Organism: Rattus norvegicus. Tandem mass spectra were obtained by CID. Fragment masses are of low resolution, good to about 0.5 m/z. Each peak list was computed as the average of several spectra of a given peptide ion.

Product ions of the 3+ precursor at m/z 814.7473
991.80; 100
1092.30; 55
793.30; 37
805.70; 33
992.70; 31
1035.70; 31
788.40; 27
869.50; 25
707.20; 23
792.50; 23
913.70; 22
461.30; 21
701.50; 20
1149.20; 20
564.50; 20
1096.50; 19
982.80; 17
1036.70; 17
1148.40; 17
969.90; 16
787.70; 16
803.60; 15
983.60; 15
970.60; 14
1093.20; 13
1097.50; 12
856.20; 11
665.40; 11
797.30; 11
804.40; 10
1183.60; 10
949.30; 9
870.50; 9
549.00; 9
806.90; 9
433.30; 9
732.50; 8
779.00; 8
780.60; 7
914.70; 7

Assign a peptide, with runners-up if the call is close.
Q[Gln->pyro-Glu]IVHPNYNFYSNLHDIMLLK
Estimated confidence: near certain

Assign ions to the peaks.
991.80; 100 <y16++>
1092.30; 55 <b18++>
793.30; 37 <none>
805.70; 33 <none>
992.70; 31 <none>
1035.70; 31 <b17++>
788.40; 27 <none>
869.50; 25 <y7>
707.20; 23 <y17+++>
792.50; 23 <none>
913.70; 22 <b15++>
461.30; 21 <b4>
701.50; 20 <none>
1149.20; 20 <none>
564.50; 20 <none>
1096.50; 19 <b9>
982.80; 17 <none>
1036.70; 17 <none>
1148.40; 17 <none>
969.90; 16 <b16++>
787.70; 16 <b13++>
803.60; 15 <none>
983.60; 15 <none>
970.60; 14 <none>
1093.20; 13 <none>
1097.50; 12 <b9 M+1>
856.20; 11 <b14++>
665.40; 11 <none>
797.30; 11 <none>
804.40; 10 <none>
1183.60; 10 <y10>
949.30; 9 <none>
870.50; 9 <y7 M+1>
549.00; 9 <b9++ or y9++>
806.90; 9 <none>
433.30; 9 <a4>
732.50; 8 <y6>
779.00; 8 <none>
780.60; 7 <none>
914.70; 7 <none>